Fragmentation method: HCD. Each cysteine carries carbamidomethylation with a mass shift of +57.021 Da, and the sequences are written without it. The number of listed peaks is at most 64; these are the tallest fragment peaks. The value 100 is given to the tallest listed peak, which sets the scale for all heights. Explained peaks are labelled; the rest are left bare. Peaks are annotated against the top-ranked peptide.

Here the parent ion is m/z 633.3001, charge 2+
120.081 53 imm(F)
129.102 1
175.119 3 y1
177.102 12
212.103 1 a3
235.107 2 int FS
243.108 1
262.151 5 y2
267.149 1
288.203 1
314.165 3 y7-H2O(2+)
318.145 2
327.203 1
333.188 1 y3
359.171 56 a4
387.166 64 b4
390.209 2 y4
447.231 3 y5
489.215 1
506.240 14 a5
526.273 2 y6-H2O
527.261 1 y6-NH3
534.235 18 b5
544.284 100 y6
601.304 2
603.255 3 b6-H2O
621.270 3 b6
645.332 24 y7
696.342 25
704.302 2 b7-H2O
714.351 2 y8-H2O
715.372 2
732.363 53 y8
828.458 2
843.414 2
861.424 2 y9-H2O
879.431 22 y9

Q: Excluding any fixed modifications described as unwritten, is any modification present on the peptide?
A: Yes, the peptide carries cyclisation to pyroglutamate on the N-terminus.

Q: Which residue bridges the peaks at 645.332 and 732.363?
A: The spacing of 87.031 matches serine (S), whose residue mass is 87.032.

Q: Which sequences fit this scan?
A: (-17.03)-QAGFFSTPGGASR
Reliability: 0.99
Other contenders: -

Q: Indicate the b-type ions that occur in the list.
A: b4, b5 and b6.